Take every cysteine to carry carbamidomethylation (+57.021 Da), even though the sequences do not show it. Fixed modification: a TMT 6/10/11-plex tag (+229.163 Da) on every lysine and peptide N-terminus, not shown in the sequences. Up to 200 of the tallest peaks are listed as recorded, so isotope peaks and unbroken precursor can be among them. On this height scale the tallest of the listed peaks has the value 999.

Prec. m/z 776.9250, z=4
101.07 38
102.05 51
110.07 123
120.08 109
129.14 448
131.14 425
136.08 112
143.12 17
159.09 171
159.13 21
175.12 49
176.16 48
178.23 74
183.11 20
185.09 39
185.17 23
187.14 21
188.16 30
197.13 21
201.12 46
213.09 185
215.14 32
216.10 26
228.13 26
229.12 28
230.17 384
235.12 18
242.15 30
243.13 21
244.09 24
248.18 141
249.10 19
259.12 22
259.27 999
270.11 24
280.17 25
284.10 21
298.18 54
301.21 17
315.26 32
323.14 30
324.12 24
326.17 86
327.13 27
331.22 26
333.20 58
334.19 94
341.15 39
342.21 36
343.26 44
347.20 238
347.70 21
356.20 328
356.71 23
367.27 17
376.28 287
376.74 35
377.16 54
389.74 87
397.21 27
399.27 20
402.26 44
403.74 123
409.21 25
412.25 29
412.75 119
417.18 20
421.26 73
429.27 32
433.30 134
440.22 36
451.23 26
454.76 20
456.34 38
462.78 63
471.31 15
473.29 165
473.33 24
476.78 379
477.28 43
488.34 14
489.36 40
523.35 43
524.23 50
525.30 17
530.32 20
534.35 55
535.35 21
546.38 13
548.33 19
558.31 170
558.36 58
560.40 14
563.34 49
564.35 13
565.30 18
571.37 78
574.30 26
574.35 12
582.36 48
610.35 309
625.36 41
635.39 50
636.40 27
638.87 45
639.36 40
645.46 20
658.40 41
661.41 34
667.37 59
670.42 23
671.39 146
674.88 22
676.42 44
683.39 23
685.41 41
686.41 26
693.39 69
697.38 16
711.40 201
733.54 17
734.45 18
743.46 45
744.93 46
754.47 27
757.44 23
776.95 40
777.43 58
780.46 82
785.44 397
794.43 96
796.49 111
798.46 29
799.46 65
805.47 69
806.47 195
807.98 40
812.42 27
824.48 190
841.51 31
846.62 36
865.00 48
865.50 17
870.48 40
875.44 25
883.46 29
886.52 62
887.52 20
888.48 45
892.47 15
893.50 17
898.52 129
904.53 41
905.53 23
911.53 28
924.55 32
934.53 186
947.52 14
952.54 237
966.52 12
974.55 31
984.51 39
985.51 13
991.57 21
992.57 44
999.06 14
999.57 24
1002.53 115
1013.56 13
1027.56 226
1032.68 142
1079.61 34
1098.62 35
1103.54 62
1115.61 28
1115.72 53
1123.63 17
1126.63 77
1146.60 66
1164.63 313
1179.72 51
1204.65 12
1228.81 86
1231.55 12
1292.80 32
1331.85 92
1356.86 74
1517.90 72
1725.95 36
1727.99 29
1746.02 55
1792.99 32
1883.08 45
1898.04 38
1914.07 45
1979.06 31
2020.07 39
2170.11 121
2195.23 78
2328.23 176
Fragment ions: 376.28 -> y(1) | 733.54 -> y(2) | 367.27 -> y(2)++ | 846.62 -> y(3) | 488.34 -> y(4)++ | 1032.68 -> y(5) | 1179.72 -> y(6) | 1292.80 -> y(7) | 1792.99 -> y(11) | 1979.06 -> y(12) | 693.39 -> y(13)+++ | 301.21 -> b(1) | 429.27 -> b(2) | 558.31 -> b(3) | 671.39 -> b(4) | 785.44 -> b(5) | 898.52 -> b(6) | 1027.56 -> b(7) | 1126.63 -> b(8) | 1115.72 -> y(6)-CH4SO | 1228.81 -> y(7)-CH4SO | 1356.86 -> y(8)-CH4SO | 888.48 -> y(11)-NH3++ | 530.32 -> a(3) | 757.44 -> a(5) | 999.57 -> a(7) | 101.07 -> imm(Q) | 102.05 -> imm(E) | 159.09 -> imm(W) | 230.17 -> intact tag | 129.14 -> reporter | 131.14 -> reporter
Best hit: AQELNIEVWNEEQLM(+15.99)GELKK
Posterior probability: 98%
Other contenders: -
Elemental formula: C129[13C]12H229N30[15N]3O42S
Matched intensity: 26%
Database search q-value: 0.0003
Species: Bacillus subtilis
Another precursor seems to contribute: SVFIEVSPDPDIYTTGK, 3+, precursor 776.09. Ions: 433.30 -> y(2) | 534.35 -> y(3) | 563.34 -> b(3) | 635.39 -> y(4) | 676.42 -> b(4) | 798.46 -> y(5) | 805.47 -> b(5) | 904.53 -> b(6) | 991.57 -> b(7) | 1123.63 -> y(8)

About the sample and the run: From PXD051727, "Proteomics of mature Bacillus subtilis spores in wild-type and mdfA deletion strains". The sample was taken from Bacillus subtilis PY79. enzyme=trypsin. What were the spectra measured on? Orbitrap Fusion.